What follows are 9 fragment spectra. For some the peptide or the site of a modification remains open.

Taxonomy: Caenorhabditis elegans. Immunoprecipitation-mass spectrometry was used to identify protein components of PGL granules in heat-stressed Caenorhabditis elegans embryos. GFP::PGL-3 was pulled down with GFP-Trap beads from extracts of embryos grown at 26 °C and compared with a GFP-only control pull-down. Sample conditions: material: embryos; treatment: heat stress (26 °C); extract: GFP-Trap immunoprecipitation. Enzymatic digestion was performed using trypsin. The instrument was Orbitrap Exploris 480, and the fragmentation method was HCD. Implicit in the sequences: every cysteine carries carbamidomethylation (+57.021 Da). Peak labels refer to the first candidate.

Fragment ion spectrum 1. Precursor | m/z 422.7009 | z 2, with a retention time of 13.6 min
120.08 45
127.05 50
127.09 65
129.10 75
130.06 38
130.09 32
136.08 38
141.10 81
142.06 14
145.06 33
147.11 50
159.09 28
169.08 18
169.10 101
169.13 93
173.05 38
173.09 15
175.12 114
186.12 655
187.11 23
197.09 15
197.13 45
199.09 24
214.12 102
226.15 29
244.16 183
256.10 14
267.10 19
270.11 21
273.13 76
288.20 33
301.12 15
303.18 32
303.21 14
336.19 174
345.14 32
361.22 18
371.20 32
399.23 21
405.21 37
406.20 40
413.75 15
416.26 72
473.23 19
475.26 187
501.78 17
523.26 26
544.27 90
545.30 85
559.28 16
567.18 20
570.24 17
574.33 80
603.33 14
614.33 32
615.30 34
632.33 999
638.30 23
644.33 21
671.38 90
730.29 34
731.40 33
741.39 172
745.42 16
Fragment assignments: 147.11 = y1 +K, 244.16 = y2 +P, 473.23 = y4 +ND, 544.27 = y5 +A, 301.12 = b2 +NW, 129.10 = y1-H2O, 130.09 = y1-NH3, 226.15 = y2-H2O, 273.13 = a2, 159.09 = imm. W
ID: NWANDPK 0.35; anything else 0.65

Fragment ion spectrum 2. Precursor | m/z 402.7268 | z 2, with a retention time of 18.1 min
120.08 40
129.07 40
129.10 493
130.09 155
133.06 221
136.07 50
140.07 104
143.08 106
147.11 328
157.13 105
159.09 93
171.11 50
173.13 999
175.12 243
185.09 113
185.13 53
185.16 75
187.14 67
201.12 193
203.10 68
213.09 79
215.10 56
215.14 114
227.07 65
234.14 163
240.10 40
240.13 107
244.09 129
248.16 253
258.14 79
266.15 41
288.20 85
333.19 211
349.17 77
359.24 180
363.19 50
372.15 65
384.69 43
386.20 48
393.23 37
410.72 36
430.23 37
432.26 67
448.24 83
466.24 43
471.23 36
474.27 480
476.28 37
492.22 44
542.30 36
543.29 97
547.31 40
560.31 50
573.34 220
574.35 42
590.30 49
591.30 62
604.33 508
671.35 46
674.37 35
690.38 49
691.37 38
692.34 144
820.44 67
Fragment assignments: 147.11 = y1 +K, 234.14 = y2 +S, 349.17 = y3 +D, 448.24 = y4 +V, 547.31 = y5 +V, 604.33 = y6 +G, 201.12 = b2 +SL, 258.14 = b3 +G, 129.10 = y1-H2O, 130.09 = y1-NH3, 430.23 = y4-H2O, 240.13 = b3-H2O, 173.13 = a2
ID: SLGVVDSK 0.95
PTMs: none | Elemental formula: C34H61N9O13 | Monoisotopic mass: 803.4389 Da | Explained intensity: 41% | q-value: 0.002

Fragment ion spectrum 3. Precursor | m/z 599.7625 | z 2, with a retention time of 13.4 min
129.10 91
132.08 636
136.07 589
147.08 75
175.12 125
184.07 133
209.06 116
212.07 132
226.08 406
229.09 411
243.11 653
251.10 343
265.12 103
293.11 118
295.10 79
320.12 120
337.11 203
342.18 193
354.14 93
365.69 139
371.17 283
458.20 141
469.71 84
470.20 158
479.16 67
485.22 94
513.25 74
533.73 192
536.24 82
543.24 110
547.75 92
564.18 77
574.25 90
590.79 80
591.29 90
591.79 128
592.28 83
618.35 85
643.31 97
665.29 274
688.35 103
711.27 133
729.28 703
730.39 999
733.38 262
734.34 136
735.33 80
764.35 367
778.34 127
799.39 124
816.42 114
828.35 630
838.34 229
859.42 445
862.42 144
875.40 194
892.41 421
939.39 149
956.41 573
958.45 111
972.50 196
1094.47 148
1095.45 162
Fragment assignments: 175.12 = y1 +R, 485.22 = y3 +M(ox)Y, 729.28 = y5 +ED, 828.35 = y6 +V, 956.41 = y7 +Q, 243.11 = b2 +NQ, 371.17 = b3 +Q, 536.24 = y4-CH4SO, 665.29 = y5-CH4SO, 711.27 = y5-H2O, 939.39 = y7-NH3, 469.71 = y7-H2O++, 470.20 = y7-NH3++, 533.73 = y8-H2O++, 226.08 = b2-NH3, 354.14 = b3-NH3, 136.07 = imm. Y
ID: NQQVEDM(ox)YR 0.85; anything else 0.15
PTMs: oxidation on M7 | Elemental formula: C48H75N15O19S | Monoisotopic mass: 1197.5084 Da | Explained intensity: 38% | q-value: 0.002

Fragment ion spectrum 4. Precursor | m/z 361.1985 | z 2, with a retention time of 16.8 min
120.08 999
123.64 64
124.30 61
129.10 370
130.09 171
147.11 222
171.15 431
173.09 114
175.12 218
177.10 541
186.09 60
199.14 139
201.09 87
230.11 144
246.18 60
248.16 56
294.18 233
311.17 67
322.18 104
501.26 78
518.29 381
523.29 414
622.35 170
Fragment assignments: no assignments
ID: no reliable match

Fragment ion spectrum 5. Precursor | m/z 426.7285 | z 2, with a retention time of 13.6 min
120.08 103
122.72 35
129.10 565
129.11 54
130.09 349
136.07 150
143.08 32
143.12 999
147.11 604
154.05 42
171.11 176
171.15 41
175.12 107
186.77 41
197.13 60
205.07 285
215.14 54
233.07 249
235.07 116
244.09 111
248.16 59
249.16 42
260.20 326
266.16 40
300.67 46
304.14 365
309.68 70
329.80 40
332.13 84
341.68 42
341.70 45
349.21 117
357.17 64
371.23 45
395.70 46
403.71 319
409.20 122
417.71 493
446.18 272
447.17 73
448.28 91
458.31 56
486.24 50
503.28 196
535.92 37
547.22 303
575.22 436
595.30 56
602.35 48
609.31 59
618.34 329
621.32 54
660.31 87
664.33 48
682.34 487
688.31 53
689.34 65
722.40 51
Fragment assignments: 147.11 = y1 +K, 248.16 = y2 +T, 349.21 = y3 +T, 448.28 = y4 +V, 595.30 = y5 +M(ox), 682.34 = y6 +S, 341.68 = y6++, 171.11 = b2 +GL, 129.10 = y1-H2O, 130.09 = y1-NH3, 618.34 = y6-CH4SO, 664.33 = y6-H2O, 309.68 = y6-CH4SO++, 486.24 = b5-H2O, 143.12 = a2
ID: GLSM(ox)VTTK 0.95
PTMs: oxidation on M4 | Elemental formula: C35H65N9O13S | Monoisotopic mass: 851.4423 Da | Explained intensity: 43% | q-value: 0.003

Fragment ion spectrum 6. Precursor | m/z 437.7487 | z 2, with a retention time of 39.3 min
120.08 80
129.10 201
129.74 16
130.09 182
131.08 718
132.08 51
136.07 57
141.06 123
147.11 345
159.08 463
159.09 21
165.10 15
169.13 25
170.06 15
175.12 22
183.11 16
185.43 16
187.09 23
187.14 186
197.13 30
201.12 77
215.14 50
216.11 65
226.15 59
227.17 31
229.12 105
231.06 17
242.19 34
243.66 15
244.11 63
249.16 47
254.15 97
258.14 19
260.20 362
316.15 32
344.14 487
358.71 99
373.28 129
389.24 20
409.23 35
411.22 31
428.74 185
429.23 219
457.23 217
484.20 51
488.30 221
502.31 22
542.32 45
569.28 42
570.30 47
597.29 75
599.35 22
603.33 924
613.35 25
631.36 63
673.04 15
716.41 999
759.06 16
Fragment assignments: 147.11 = y1 +K, 260.20 = y2 +L, 373.28 = y3 +I, 488.30 = y4 +D, 603.33 = y5 +D, 716.41 = y6 +L, 358.71 = y6++, 409.23 = y7++ +T, 159.08 = b2 +GT, 129.10 = y1-H2O, 130.09 = y1-NH3, 242.19 = y2-H2O, 141.06 = b2-H2O, 254.15 = b3-H2O, 484.20 = b5-H2O, 597.29 = b6-H2O, 131.08 = a2, 428.74 = precursor-H2O++, 429.23 = precursor-NH3++, 187.14 = internal TL-CO, 197.13 = internal TL-H2O, 201.12 = internal LD-CO, 215.14 = internal TL, 227.17 = internal IL, 229.12 = internal LD, 231.06 = internal DD, 344.14 = internal LDD, 457.23 = internal LDDI
ID: GTLDDILK 0.99
PTMs: none | Elemental formula: C38H67N9O14 | Monoisotopic mass: 873.4807 Da | Explained intensity: 87% | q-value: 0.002

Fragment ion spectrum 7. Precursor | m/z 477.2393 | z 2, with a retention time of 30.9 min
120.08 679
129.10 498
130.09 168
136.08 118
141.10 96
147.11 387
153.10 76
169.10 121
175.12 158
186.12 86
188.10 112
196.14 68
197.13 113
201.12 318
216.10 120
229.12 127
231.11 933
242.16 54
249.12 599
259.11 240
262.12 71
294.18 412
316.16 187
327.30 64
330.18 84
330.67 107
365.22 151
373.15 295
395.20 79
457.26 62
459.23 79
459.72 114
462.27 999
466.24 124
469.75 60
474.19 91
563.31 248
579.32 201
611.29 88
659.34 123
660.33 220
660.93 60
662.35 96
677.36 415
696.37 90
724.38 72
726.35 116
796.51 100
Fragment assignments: 147.11 = y1 +K, 294.18 = y2 +F, 365.22 = y3 +A, 462.27 = y4 +P, 563.31 = y5 +T, 677.36 = y6 +N, 129.10 = y1-H2O, 130.09 = y1-NH3, 659.34 = y6-H2O, 660.33 = y6-NH3, 330.18 = y6-H2O++, 330.67 = y6-NH3++, 259.11 = b2-H2O, 373.15 = b3-H2O, 474.19 = b4-H2O, 249.12 = a2, 141.10 = internal PA-CO, 169.10 = internal PA, 188.10 = internal NT-CO, 216.10 = internal NT, 262.12 = internal FN, 316.16 = internal PAF, 120.08 = imm. F
ID: EFNTPAFK 0.98
PTMs: none | Elemental formula: C45H64N10O13 | Monoisotopic mass: 952.4654 Da | Explained intensity: 65% | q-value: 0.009

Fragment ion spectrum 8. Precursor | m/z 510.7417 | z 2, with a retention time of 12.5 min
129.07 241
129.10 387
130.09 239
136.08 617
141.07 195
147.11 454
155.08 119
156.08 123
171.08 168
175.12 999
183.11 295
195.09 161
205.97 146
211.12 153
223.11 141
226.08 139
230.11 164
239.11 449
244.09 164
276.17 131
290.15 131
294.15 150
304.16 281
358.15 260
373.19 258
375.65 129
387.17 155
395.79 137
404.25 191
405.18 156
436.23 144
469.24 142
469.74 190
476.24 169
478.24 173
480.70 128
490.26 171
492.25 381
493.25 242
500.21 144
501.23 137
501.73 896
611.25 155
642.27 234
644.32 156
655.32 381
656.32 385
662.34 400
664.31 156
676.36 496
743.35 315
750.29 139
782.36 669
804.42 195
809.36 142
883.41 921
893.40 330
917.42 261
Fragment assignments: 175.12 = y1 +R, 290.15 = y2 +D, 490.26 = y4 +SL, 782.36 = y6 +YE, 883.41 = y7 +T, 239.11 = b2 +HT, 211.12 = a2, 501.73 = precursor-H2O++, 136.08 = imm. Y
ID: HTYESLDR 0.75; anything else 0.25

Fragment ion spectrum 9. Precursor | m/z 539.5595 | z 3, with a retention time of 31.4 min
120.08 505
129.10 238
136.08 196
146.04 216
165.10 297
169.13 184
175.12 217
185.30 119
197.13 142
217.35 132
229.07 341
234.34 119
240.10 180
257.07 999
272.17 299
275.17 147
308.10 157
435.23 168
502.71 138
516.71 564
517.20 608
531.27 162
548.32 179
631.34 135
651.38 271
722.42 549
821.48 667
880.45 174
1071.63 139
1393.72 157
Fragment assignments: 175.12 = y1 +R, 272.17 = y2 +P, 435.23 = y3 +Y, 548.32 = y4 +L, 308.10 = b2 +FC, 120.08 = imm. F, 136.08 = imm. Y
ID: FCPECNNM(ox)LYPR 0.90
PTMs: oxidation on M8 | Elemental formula: C68H101N19O21S3 | Monoisotopic mass: 1615.6582 Da | Explained intensity: 20% | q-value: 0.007